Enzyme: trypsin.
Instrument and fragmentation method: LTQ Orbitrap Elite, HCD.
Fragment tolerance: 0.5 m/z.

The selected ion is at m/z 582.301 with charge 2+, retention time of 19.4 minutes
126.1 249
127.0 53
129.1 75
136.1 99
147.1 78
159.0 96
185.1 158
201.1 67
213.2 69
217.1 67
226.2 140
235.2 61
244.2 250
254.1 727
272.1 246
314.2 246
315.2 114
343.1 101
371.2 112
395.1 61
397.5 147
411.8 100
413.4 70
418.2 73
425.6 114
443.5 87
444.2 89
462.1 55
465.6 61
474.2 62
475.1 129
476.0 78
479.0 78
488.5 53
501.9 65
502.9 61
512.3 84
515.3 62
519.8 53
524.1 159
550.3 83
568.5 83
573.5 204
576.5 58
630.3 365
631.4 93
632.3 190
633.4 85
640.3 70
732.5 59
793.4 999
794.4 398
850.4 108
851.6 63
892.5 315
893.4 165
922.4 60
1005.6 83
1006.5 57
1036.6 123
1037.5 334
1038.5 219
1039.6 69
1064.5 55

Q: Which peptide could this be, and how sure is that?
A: {"GTLVYGEEAPK": "confident, 99%"}

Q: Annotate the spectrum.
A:
147.1: y1
315.2: y3
444.2: y4
630.3: y6
793.4: y7
892.5: y8
1005.6: y9
159.0: b2
272.1: b3
371.2: b4
129.1: y1-H2O
226.2: y2-H2O
254.1: b3-H2O
244.2: y2 or a3
573.5: precursor-H2O++
136.1: Imm-Y
631.4: y6 isotope
794.4: y7 isotope
893.4: y8 isotope
1006.5: y9 isotope